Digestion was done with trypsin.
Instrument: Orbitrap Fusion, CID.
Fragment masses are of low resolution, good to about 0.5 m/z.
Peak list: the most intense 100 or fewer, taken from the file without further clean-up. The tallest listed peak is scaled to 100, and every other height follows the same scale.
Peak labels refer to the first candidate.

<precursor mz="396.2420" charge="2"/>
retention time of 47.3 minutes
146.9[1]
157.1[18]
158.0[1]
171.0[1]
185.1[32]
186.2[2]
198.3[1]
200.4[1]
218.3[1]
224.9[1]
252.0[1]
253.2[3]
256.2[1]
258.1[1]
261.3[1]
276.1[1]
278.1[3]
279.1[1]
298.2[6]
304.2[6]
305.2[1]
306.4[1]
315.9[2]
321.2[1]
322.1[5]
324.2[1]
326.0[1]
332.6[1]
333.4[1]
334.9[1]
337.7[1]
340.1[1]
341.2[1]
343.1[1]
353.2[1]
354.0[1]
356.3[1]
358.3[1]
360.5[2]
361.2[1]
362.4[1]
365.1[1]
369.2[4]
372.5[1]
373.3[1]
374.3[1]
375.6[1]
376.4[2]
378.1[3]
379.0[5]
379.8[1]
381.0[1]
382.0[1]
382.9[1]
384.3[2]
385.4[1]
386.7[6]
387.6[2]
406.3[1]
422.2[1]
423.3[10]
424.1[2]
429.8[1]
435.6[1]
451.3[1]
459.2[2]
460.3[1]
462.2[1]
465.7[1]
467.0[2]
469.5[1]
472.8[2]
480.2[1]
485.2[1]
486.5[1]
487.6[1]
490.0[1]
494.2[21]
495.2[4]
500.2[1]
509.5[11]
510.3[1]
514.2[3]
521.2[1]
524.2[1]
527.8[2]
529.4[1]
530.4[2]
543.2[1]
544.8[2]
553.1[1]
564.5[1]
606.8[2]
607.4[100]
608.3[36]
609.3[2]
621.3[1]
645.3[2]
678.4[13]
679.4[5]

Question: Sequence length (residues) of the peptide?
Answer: 7 residues in total.

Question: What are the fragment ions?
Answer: 157.1 = a2; 185.1 = b2; 298.2 = b3; 304.2 = y5^2+; 369.2 = b4; 423.3 = y3; 424.1 = y3 M+1; 494.2 = y4; 495.2 = y4 M+1; 607.4 = y5; 608.3 = y5 M+1; 678.4 = y6; 679.4 = y6 M+1

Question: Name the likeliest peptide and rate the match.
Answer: LALAFEK (99%)

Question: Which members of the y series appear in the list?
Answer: y3, y4, y5 and y6.

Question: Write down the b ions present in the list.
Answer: b2, b3 and b4.